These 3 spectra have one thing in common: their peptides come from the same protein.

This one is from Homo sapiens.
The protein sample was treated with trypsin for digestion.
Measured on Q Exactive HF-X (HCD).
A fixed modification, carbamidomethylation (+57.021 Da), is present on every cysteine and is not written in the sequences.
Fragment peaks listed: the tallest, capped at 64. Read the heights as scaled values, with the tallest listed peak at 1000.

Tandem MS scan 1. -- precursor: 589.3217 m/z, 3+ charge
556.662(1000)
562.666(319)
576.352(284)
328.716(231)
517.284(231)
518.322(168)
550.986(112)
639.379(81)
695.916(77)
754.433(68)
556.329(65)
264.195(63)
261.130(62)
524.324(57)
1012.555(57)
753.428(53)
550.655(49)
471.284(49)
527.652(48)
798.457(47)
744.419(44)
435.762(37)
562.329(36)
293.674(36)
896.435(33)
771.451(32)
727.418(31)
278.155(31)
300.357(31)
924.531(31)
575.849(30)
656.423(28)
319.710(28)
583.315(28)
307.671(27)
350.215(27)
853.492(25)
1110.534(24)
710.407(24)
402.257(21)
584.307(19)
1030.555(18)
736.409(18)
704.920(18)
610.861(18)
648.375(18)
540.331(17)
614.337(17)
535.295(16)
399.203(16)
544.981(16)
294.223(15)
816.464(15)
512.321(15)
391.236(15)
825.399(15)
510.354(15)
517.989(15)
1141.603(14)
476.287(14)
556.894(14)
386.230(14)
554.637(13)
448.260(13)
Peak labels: y4++ = 264.195; y5 +E = 656.423; y5++ = 328.716; y6 +D = 771.451; y6++ = 386.230; y7++ +V = 435.762; y8++ +A = 471.284; y10++ +PL = 576.352; b2 +DR[+6.0201] = 278.155; b3 +L = 391.236; b4 +G = 448.260; b7 +S[+79.9663]PL = 825.399; b8 +A = 896.435; b10 +VD = 1110.534; y4-NH3 = 510.354; y5-H2O++ = 319.710; y6-NH3 = 754.433; y7-NH3 = 853.492; y8-NH3 = 924.531; y11-H3PO4++ = 610.861; y12-H3PO4++ = 639.379; y13-H3PO4++ = 695.916; b2-NH3 = 261.130; b5-H3PO4 = 517.284; b6-H3PO4 = 614.337; b6-H3PO4++ = 307.671; b7-H3PO4 = 727.418; b8-H3PO4 = 798.457; b10-H3PO4 = 1012.555; b11-H3PO4 = 1141.603; b14-H3PO4++ = 744.419; precursor-H3PO4+++ = 556.662; precursor-H2O+++ = 583.315
Likeliest peptide: DR[+6.0201]LGS[+79.9663]PLAVDEALR[+6.0201]R[+6.0201] (confidence 99%)

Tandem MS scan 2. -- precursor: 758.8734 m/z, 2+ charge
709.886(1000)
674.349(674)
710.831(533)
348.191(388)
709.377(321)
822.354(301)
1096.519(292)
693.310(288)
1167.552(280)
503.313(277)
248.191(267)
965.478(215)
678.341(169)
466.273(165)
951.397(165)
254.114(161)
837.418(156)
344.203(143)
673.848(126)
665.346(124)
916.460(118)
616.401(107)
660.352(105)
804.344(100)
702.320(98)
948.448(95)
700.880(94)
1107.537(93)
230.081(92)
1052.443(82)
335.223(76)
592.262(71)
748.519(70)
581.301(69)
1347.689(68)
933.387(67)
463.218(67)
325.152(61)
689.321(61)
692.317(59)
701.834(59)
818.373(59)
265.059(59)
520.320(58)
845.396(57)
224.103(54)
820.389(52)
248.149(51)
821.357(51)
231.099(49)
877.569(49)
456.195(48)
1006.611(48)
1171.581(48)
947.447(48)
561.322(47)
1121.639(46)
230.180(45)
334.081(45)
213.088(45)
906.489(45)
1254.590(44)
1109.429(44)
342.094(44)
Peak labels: y2 +PK[+4.0251] = 248.191; y3 +S = 335.223; y5 +PA = 503.313; y6 +L = 616.401; y7 +K[+4.0251] = 748.519; y8 +E = 877.569; y9 +E = 1006.611; y10 +D = 1121.639; y10++ = 561.322; y2-H2O = 230.180; y12-H3PO4++ = 660.352; b8-H3PO4 = 916.460; b11-H3PO4 = 1171.581; precursor-H3PO4++ = 709.886
Likeliest peptide: VS[+79.9663]EDEEK[+4.0251]LPASPK[+4.0251] (confidence 99%)

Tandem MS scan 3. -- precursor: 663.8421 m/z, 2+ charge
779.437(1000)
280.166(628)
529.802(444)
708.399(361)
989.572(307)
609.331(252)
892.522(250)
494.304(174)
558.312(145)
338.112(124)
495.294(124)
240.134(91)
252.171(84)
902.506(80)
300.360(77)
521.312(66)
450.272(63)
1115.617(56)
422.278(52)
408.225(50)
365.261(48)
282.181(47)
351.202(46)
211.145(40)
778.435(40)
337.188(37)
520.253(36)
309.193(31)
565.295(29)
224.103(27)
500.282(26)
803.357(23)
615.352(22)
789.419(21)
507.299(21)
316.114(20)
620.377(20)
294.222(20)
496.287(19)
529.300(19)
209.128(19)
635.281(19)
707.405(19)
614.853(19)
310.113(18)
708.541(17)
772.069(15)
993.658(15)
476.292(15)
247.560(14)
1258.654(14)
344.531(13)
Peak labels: y2 +LR[+6.0201] = 294.222; y3 +A = 365.261; y4 +E = 494.304; y5 +D = 609.331; y6 +V = 708.399; y7 +A = 779.437; y8 +L = 892.522; y9 +P = 989.572; y9++ = 495.294; b3 +LGS[+79.9663] = 338.112; y4-H2O = 476.292; y10-H3PO4++ = 529.802; y11-H3PO4 = 1115.617; y11-H3PO4++ = 558.312; b3-H3PO4 = 240.134; b4-H3PO4 = 337.188; b5-H3PO4 = 450.272; b6-H3PO4 = 521.312; b7-H3PO4 = 620.377; a3 = 310.113; precursor-H3PO4++ = 614.853; int(PL) = 211.145; int(PLA) = 282.181; int(DEA) = 316.114; precursor-H3PO4++ 13C = 615.352
Likeliest peptide: LGS[+79.9663]PLAVDEALR[+6.0201] (confidence 99%)

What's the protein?
[F-actin]-monooxygenase MICAL3 (MICAL3, Q7RTP6).